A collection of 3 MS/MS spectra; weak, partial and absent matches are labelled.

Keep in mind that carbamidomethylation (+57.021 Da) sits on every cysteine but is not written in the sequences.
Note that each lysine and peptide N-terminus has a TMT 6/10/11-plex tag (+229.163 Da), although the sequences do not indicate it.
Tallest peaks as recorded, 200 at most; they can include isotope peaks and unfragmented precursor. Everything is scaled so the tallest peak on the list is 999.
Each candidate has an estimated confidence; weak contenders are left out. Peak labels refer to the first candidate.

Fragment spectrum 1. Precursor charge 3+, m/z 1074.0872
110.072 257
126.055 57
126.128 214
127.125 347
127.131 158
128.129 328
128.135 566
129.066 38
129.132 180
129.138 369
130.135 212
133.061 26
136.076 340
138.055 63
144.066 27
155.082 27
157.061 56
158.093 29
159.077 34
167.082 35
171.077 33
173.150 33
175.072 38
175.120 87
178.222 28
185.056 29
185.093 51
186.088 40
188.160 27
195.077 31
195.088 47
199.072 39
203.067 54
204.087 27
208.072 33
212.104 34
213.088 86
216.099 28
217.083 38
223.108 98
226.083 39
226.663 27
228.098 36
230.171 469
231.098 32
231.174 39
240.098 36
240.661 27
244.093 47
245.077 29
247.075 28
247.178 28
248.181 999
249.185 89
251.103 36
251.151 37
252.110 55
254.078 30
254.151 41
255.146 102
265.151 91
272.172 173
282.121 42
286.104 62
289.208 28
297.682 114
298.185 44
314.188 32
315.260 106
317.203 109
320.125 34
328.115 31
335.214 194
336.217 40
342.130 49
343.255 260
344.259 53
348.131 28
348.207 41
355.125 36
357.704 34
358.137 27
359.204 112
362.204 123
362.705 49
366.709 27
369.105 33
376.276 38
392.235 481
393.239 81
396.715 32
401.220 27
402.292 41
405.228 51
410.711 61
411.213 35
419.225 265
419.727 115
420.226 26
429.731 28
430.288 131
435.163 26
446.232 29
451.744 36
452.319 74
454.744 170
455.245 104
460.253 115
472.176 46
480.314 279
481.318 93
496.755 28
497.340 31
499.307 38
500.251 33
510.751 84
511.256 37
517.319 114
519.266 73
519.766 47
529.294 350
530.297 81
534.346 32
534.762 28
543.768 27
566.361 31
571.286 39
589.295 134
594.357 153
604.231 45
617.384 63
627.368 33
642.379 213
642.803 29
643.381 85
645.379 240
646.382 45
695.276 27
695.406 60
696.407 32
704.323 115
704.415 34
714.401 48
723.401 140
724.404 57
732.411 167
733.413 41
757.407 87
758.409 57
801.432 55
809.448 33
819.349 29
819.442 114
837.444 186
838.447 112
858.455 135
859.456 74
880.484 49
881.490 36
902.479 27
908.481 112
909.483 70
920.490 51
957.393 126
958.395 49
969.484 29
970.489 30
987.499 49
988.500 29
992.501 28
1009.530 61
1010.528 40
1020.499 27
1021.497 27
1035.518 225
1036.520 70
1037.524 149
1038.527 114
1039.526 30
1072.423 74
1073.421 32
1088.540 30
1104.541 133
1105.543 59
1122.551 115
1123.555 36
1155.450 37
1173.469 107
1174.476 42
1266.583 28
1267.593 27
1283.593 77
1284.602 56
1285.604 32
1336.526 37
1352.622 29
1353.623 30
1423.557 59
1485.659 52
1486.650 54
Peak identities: no ion series assigned
Proposed peptide: no peptide assigned

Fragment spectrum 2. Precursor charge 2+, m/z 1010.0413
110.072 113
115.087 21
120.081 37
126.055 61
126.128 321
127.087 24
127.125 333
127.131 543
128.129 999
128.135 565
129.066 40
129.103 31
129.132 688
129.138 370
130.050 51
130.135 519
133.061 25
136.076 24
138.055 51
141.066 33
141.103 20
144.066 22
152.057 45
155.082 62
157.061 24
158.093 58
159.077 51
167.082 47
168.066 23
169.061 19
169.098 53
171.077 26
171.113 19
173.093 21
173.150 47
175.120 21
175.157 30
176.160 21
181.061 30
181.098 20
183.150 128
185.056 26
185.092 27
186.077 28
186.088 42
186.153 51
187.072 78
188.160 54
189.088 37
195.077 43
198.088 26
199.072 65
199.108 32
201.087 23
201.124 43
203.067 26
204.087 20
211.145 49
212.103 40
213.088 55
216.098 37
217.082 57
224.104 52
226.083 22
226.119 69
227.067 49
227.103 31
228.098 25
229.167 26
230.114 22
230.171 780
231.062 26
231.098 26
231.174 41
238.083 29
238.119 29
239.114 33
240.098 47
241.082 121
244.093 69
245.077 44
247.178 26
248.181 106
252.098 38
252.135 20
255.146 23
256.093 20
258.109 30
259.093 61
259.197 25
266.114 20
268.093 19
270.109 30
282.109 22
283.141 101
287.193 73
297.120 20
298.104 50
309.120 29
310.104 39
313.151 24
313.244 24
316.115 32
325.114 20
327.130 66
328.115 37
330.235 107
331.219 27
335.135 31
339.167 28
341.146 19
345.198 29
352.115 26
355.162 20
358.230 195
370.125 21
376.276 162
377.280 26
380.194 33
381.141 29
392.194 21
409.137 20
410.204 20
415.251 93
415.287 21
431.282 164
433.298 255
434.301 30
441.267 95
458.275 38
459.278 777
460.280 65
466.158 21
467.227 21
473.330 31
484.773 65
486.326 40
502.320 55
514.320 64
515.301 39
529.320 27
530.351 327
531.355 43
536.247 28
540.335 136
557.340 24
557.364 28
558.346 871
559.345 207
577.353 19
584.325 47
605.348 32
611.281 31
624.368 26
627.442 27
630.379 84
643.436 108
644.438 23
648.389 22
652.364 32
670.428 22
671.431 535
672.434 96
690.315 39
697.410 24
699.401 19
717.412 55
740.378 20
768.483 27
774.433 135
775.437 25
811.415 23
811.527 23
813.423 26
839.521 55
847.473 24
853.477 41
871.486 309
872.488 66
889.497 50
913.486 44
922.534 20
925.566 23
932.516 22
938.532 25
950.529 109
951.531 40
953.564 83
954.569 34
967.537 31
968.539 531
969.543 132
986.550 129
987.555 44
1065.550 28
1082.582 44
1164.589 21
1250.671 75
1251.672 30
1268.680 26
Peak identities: 376.276 [y1] | 433.298 [y2] | 287.193 [b1] | 358.230 [b2] | 459.278 [b3] | 558.346 [b4] | 671.431 [b5] | 768.483 [b6] | 839.521 [b7] | 953.564 [b8] | 415.287 [y2-H2O] | 502.320 [y3-H3PO4] | 630.379 [y5-H3PO4] | 717.412 [y6-H3PO4] | 774.433 [y7-H3PO4] | 871.486 [y8-H3PO4] | 968.539 [y9-H3PO4] | 484.773 [y9-H3PO4²⁺] | 1082.582 [y10-H3PO4] | 1250.671 [y12-H3PO4] | 441.267 [b3-H2O] | 540.335 [b4-H2O] | 259.197 [a1] | 330.235 [a2] | 431.282 [a3] | 530.351 [a4] | 643.436 [a5] | 811.527 [a7] | 925.566 [a8] | 127.087 [internal PG-CO] | 129.066 [internal AG] | 141.066 [internal SA-H2O] | 141.103 [internal PA-CO] | 155.082 [internal PG] | 158.093 [internal AN-CO] | 159.077 [internal SA] | 169.098 [internal PA] | 173.093 [internal AT] | 183.150 [internal LP-CO] | 186.088 [internal AN] | 198.088 [internal GSA-H2O] | 201.124 [internal TV] | 211.145 [internal LP] | 212.103 [internal NP] | 216.098 [internal GSA] | 252.135 [internal PPG] | 283.141 [internal PAN] | 313.151 [internal PGSA] | 339.167 [internal PPGS] | 380.194 [internal PANP] | 410.204 [internal PPGSA] | 467.227 [internal PPGSAG] | 230.171 [intact tag] | 126.128 [reporter ion] | 127.125 [reporter ion] | 127.131 [reporter ion] | 128.129 [reporter ion] | 128.135 [reporter ion] | 129.132 [reporter ion] | 129.138 [reporter ion] | 130.135 [reporter ion] | 231.174 [intact tag iso1] | 377.280 [y1 iso1] | 434.301 [y2 iso1] | 460.280 [b3 iso1] | 531.355 [a4 iso1] | 559.345 [b4 iso1] | 644.438 [a5 iso1] | 672.434 [b5 iso1] | 775.437 [y7-H3PO4 iso1] | 872.488 [y8-H3PO4 iso1] | 954.569 [b8 iso1] | 969.543 [y9-H3PO4 iso1] | 1251.672 [y12-H3PO4 iso1]
Proposed peptide: GATVLPANPPGSAGS[Phospho]GK
Certainty: 0.90
Close rivals: GATVLPANPPGS[Phospho]AGSGK [0.05]
The site of the modification is ambiguous.
Explained intensity: 73%; Backbone bonds with an ion: 10 of 16; Protein's organism: Mus musculus

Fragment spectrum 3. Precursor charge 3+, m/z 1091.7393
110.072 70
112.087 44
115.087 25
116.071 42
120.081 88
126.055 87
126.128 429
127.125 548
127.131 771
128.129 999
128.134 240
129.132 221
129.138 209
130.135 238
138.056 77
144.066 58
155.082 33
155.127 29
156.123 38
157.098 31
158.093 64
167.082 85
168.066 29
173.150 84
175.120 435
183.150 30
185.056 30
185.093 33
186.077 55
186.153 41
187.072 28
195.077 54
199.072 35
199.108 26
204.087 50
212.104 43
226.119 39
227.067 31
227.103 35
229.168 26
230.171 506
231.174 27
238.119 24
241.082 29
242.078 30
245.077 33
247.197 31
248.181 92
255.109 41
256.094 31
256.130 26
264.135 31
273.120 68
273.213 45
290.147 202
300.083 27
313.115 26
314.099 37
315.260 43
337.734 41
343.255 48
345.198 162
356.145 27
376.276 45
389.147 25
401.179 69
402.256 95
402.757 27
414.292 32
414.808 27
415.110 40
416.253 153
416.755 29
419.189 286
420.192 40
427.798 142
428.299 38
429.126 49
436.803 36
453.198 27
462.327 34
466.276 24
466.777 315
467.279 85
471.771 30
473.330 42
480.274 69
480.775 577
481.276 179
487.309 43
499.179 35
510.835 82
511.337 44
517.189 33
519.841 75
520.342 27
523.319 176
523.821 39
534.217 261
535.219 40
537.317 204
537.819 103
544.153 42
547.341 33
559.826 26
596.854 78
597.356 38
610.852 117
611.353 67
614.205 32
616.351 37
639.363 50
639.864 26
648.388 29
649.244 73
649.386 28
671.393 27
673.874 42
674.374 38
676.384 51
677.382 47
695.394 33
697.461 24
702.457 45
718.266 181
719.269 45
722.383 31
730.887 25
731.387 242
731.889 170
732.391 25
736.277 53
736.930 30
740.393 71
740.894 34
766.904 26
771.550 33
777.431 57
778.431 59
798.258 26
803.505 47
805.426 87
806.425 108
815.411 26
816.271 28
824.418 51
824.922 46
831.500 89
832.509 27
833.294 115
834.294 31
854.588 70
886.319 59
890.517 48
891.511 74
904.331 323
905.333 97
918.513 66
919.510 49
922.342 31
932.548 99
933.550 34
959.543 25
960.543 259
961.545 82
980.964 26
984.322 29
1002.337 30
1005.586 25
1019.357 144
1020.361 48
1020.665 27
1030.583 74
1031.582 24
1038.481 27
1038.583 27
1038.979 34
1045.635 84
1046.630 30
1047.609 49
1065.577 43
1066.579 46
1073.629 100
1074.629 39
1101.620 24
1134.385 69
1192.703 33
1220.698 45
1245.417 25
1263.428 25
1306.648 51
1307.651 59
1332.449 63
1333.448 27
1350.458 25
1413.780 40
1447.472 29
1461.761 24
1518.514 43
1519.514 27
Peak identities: 175.120 [y1] | 290.147 [y2] | 419.189 [y3] | 534.217 [y4] | 649.244 [y5] | 345.198 [b1] | 702.457 [b2] | 831.500 [b3] | 416.253 [b3²⁺] | 960.543 [b4] | 480.775 [b4²⁺] | 1073.629 [b5] | 537.317 [b5²⁺] | 1220.698 [b6] | 610.852 [b6²⁺] | 639.363 [b7²⁺] | 158.093 [y1-NH3] | 273.120 [y2-NH3] | 401.179 [y3-H2O] | 517.189 [y4-NH3] | 718.266 [y6-H3PO4] | 833.294 [y7-H3PO4] | 904.331 [y8-H3PO4] | 1019.357 [y9-H3PO4] | 1134.385 [y10-H3PO4] | 1263.428 [y11-H3PO4] | 471.771 [b4-H2O²⁺] | 673.874 [b8-H3PO4²⁺] | 1461.761 [b9-H3PO4] | 731.387 [b9-H3PO4²⁺] | 766.904 [b10-H3PO4²⁺] | 824.418 [b11-H3PO4²⁺] | 803.505 [a3] | 932.548 [a4] | 1045.635 [a5] | 1192.703 [a6] | 187.072 [internal DA] | 227.067 [internal ED-H2O] | 245.077 [internal ED] | 487.309 [internal KE] | 616.351 [internal KEE] | 112.087 [R-NH3 immonium] | 120.081 [F immonium] | 230.171 [intact tag] | 126.128 [reporter ion] | 127.125 [reporter ion] | 127.131 [reporter ion] | 128.129 [reporter ion] | 128.134 [reporter ion] | 129.132 [reporter ion] | 129.138 [reporter ion] | 130.135 [reporter ion] | 231.174 [intact tag iso1] | 416.755 [b3²⁺ iso1] | 420.192 [y3 iso1] | 481.276 [b4²⁺ iso1] | 535.219 [y4 iso1] | 537.819 [b5²⁺ iso1] | 611.353 [b6²⁺ iso1] | 639.864 [b7²⁺ iso1] | 674.374 [b8-H3PO4²⁺ iso1] | 719.269 [y6-H3PO4 iso1] | 731.889 [b9-H3PO4²⁺ iso1] | 732.391 [b9-H3PO4²⁺ iso2] | 824.922 [b11-H3PO4²⁺ iso1] | 832.509 [b3 iso1] | 834.294 [y7-H3PO4 iso1] | 905.333 [y8-H3PO4 iso1] | 933.550 [a4 iso1] | 961.545 [b4 iso1] | 1020.361 [y9-H3PO4 iso1] | 1046.630 [a5 iso1] | 1074.629 [b5 iso1]
Proposed peptide: DKEEIFGS[Phospho]DADS[Phospho]EDDADS[Phospho]DDEDR
Certainty: 0.99
Close rivals: n/a
Explained intensity: 64%; Backbone bonds with an ion: 12 of 22; Protein's organism: Mus musculus

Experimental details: Sample origin: Mus musculus.